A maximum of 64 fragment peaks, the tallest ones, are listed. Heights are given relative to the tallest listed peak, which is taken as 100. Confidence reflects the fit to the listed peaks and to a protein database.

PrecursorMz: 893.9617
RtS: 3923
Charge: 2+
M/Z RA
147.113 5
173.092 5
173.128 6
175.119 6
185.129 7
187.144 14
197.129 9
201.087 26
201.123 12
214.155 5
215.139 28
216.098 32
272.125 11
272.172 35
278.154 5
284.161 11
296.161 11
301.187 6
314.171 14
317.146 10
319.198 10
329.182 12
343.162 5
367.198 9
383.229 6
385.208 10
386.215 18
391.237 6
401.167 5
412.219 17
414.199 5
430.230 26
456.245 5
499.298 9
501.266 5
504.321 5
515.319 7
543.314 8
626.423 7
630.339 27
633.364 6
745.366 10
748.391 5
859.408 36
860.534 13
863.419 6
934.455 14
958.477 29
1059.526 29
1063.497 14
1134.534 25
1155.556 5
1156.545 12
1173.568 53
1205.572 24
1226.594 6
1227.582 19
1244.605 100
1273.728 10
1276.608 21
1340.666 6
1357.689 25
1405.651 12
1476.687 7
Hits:
1) LTSQIANTVNDMLNPR, high, 99%
Mods: none | Formula: C74H127N23O26S | Precursor error: +2.5 ppm | Bonds covered: 13 of 15 | Protein's organism: Dehalobacter restrictus | Residues the ladder does not order: L1-T2, S3-Q4
Matched peaks: internal TV-CO 173.128 | y1+ 175.119 | internal IA 185.129 | a2+ 187.144 | b2-H2O+ 197.129 | internal TV 201.123 | b2+ 215.139 | internal SQ 216.098 | y2+ 272.172 | b3-H2O+ 284.161 | internal TSQ 317.146 | internal SQI 329.182 | y3+ 386.215 | b4-H2O+ 412.219 | b4+ 430.230 | y4+ 499.298 | a5+ 515.319 | b5+ 543.314 | y5+ 630.339 | y6+ 745.366 | y7+ 859.408 | y8+ 958.477 | y9+ 1059.526 | y10-H2O+ 1155.556 | y10-NH3+ 1156.545 | y10+ 1173.568 | y11-H2O+ 1226.594 | y11-NH3+ 1227.582 | y11+ 1244.605 | y12-NH3+ 1340.666 | y12+ 1357.689

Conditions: Sample species: Dehalobacter restrictus. Enzyme: trypsin. Spectra were acquired by HCD fragmentation; the instrument was Orbitrap Exploris 480.